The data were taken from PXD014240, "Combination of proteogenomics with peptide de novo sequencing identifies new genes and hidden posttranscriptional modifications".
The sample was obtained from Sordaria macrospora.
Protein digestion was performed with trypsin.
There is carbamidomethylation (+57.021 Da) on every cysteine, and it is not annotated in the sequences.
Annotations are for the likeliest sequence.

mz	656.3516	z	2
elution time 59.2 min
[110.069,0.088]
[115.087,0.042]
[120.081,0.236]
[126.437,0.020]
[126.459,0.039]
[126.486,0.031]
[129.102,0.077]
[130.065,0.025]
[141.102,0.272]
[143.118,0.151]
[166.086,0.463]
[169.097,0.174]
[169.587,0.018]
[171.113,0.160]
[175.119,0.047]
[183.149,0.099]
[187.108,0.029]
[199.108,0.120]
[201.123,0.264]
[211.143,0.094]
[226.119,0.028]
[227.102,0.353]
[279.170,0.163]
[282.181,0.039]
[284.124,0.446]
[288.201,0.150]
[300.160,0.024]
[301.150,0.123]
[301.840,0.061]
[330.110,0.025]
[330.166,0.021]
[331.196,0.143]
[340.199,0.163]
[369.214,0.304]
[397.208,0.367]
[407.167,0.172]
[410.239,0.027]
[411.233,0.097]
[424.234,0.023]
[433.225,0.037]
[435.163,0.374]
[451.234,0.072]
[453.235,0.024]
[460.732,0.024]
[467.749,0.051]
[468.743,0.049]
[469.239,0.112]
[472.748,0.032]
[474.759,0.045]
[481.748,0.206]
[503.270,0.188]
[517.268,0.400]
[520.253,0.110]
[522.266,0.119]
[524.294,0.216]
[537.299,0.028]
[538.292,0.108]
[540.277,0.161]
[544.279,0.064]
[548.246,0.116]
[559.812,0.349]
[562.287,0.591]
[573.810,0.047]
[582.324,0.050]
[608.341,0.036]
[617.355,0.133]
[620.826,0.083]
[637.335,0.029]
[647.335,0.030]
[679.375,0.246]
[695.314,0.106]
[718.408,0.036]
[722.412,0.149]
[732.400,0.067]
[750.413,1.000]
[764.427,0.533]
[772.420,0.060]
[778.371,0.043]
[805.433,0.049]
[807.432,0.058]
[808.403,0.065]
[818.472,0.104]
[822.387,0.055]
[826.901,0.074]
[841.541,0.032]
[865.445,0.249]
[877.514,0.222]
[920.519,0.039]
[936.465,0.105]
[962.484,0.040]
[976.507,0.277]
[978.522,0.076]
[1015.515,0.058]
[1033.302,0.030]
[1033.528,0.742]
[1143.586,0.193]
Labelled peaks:
166.086: y1
279.170: y2
562.287: y5
772.420: y7
620.826: y12++
169.097: b2
226.119: b3
411.233: b5
540.277: b6
637.335: b7
750.413: b8
424.234: b9++
976.507: b10
1033.528: b11
517.268: b11++
573.810: b12++
544.279: y5-H2O
522.266: b6-H2O
732.400: b8-H2O
1015.515: b11-H2O
141.102: a2
722.412: a8
647.335: precursor-H2O++
284.124: internal PEG
340.199: internal PGGK
397.208: internal LPEG
469.239: internal PGGKE
120.081: immonium F
Assignment: APGGKEPLPEGLF [99%]
Formula: C61H94N14O18; Matched intensity: 47%; Protein match: Citrate synthase (SMACR_02401, A0A8S8ZFM5); Residues: 113-125; Taxon: Sordaria macrospora; Neutral mass: 1310.689 Da; Cleavage: one end was not made by the enzyme; Order not fixed by the main ion series: G4-K5